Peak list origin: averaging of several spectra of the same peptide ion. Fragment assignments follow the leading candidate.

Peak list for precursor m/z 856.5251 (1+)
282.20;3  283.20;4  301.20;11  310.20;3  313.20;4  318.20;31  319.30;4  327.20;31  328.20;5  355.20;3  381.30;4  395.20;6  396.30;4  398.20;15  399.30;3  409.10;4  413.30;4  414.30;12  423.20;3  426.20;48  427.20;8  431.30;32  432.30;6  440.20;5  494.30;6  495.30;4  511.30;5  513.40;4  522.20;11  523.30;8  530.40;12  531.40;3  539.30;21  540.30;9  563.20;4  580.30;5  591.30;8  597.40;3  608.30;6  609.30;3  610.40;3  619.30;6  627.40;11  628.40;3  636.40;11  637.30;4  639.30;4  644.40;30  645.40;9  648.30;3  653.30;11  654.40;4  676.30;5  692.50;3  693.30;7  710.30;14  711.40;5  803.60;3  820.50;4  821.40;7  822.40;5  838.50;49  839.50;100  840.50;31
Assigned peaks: 839.50 prec-NH3, 838.50 prec-H2O, 426.20 b4, 431.30 y4, 327.20 b3, 318.20 y3, 644.40 y6, 539.30 b5, 398.20 a4, 710.30 b7, 530.40 y5, 414.30 y4-NH3, 653.30 b6, 627.40 y6-NH3, 301.20 y3-NH3, 645.40 y6 13C, 540.30 b5 13C, 427.20 b4 13C, 432.30 y4 13C, 711.40 b7 13C, 654.40 b6 13C, 628.40 y6-NH3 13C, 531.40 y5 13C
Rank 1: VINVINGK (secure, 99%)
Modified residues: none; Molecular formula: C38H69N11O11; Calculated monoisotopic mass: 855.5178 Da; Explained intensity: 68%; Bond coverage: 6 of 7; Protein match: Outer membrane protein Slp (slp, P37194); Protein positions: 59-66; Order taken from the database: V1-I2

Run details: Species: Escherichia coli. These are CID spectra. Fragments were measured at unit resolution, so match them within 0.5 m/z.